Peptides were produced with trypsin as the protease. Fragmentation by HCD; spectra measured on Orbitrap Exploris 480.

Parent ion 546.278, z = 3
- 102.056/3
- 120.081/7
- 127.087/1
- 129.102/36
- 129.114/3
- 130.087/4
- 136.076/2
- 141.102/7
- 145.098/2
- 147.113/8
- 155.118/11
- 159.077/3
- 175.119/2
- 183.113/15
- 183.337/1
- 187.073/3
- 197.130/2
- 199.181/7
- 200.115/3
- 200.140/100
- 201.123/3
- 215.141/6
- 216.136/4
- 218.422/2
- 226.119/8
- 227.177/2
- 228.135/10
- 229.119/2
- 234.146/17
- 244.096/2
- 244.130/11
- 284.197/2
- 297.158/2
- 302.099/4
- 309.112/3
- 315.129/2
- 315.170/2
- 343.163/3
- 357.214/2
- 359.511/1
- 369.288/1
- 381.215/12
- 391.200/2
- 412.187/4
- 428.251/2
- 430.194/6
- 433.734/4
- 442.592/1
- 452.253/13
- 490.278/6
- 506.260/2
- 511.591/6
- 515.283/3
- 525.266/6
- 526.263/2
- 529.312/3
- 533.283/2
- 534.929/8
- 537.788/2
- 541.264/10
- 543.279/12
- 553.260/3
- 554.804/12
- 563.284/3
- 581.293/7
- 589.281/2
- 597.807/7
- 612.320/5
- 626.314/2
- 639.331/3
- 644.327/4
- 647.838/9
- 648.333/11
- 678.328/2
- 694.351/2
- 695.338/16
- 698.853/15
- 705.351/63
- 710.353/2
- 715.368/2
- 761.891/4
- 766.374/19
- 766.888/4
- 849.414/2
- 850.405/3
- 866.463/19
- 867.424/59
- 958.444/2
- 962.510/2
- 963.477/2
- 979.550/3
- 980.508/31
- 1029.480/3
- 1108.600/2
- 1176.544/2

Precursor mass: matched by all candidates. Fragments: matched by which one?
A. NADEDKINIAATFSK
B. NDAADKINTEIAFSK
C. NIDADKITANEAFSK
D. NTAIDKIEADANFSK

Choice C, NIDADKITANEAFSK. Totals of matched b and y ions: 4 for A, 5 for B, 17 for C and 4 for D.

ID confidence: 0.99
Peak labels:
* 147.113 = y1
* 234.146 = y2
* 381.215 = y3
* 452.253 = y4
* 581.293 = y5
* 695.338 = y6
* 766.374 = y7
* 867.424 = y8
* 980.508 = y9
* 1108.600 = y10
* 554.804 = y10^2+
* 612.320 = y11^2+
* 647.838 = y12^2+
* 705.351 = y13^2+
* 761.891 = y14^2+
* 228.135 = b2
* 343.163 = b3
* 129.102 = y1-H2O
* 130.087 = y1-NH3
* 216.136 = y2-H2O
* 563.284 = y5-H2O
* 849.414 = y8-H2O
* 850.405 = y8-NH3
* 963.477 = y9-NH3
* 639.331 = y12-NH3^2+
* 200.140 = a2
* 315.170 = a3
* 159.077 = int(DA-CO)
* 187.073 = int(DA)
* 197.130 = int(IT-H2O)
* 201.123 = int(ID-CO)
* 215.141 = int(IT)
* 229.119 = int(ID)
* 244.096 = int(NE)
* 244.130 = int(DK)
* 302.099 = int(DAD)
* 315.129 = int(ANE)
* 357.214 = int(DKI)
* 428.251 = int(ADKI)
* 430.194 = int(DADK)
* 102.056 = E immonium
* 120.081 = F immonium